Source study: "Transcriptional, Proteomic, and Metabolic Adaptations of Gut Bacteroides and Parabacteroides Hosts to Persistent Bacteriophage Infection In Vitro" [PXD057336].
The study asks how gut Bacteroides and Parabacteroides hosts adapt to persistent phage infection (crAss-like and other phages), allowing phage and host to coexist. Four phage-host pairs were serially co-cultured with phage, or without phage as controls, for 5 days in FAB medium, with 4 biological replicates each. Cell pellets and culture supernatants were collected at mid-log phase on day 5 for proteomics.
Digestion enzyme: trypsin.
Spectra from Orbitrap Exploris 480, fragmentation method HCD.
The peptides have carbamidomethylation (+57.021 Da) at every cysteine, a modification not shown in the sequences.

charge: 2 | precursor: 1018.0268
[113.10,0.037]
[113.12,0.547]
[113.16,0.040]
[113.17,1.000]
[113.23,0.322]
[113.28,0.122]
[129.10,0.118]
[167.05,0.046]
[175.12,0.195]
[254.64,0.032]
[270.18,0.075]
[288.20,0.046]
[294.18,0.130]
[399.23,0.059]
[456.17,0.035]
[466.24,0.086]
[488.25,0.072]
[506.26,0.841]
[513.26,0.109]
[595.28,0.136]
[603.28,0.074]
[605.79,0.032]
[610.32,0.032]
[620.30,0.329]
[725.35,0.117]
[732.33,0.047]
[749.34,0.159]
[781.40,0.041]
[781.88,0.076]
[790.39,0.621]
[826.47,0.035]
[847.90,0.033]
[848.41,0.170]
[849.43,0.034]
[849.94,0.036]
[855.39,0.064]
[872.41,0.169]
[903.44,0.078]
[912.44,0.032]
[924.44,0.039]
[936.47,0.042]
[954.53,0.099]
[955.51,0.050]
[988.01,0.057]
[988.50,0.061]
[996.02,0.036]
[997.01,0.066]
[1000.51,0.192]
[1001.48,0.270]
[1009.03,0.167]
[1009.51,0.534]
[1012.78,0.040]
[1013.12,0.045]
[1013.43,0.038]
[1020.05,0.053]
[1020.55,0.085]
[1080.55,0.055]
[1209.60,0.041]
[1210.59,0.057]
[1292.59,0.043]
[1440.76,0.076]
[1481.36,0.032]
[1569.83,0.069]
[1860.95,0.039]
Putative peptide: IVKDQLEERLSEEQYR
Posterior probability: 99%
Chemical formula: C87H143N25O31
Theoretical neutral mass: 2034.0382 Da
Explained intensity: 28%
Backbone bonds with an ion: 9 of 15
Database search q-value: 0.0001
Neutral mass: 2034.039 Da
Residues the ladder does not order: I1-K3, Q5-E7, L10-E12
Explained peaks: 175.12: y1, 466.24: y3, 595.28: y4, 781.88: y12-NH3²⁺, 790.39: y12²⁺, 826.47: b7, 847.90: y13²⁺, 849.43: b14²⁺, 903.44: y14-NH3²⁺, 924.44: y7, 955.51: b8, 1009.03: precursor-H2O²⁺, 1009.51: precursor-NH3²⁺, 1080.55: y8, 1209.60: y9, 1210.59: y9 M+1, 1440.76: b12, 1569.83: b13, 1860.95: b15